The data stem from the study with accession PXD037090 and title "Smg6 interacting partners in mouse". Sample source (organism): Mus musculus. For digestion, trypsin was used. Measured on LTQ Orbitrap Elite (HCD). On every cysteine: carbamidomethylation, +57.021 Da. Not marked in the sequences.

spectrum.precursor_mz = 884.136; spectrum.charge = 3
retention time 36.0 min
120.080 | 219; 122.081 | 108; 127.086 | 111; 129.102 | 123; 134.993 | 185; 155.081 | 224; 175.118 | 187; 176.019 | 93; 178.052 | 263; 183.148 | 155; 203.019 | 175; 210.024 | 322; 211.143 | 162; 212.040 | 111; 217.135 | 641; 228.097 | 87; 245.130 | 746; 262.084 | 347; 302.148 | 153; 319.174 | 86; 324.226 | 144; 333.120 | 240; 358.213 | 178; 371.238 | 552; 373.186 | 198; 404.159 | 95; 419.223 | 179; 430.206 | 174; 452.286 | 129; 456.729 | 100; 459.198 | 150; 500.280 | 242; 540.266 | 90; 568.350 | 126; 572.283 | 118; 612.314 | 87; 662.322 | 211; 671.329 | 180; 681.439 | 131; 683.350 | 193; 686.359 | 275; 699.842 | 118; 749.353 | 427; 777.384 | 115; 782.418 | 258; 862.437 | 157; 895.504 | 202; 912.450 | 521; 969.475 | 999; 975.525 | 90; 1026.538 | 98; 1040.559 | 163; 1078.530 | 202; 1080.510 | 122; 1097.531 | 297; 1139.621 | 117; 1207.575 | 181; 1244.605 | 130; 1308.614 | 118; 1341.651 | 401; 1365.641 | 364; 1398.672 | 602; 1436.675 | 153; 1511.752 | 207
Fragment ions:
175.118,y1
371.238,y3
500.280,y4
686.359,y5
912.450,y7
456.729,y7 2+
969.475,y8
1097.531,y9
1244.605,y10
1341.651,y11
671.329,y11 2+
1398.672,y12
699.842,y12 2+
1511.752,y13
245.130,b2
358.213,b3
568.350,b5
681.439,b6
1040.559,b10
1139.621,b11
1080.510,y9-NH3
540.266,y9-H2O 2+
662.322,y11-H2O 2+
217.135,a2
127.086,internal GP-CO
155.081,internal GP
183.148,internal LP-CO
211.143,internal LP
302.148,internal GPF
324.226,internal LLP
373.186,internal PFQ
430.206,internal GPFQ
452.286,internal PLLGA
612.314,internal PLLGAC
120.080,imm(F)
Best candidate: MLLPLLGACAVIGPFQGPEWEPVR
Confidence: almost certain
Not ruled out: -
Bonds covered: 16 of 23 | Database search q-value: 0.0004 | Organism: Mus musculus | Residues whose order the peaks leave open: M1-L2, P4-L5, G7-A10, P18-E19, P22-V23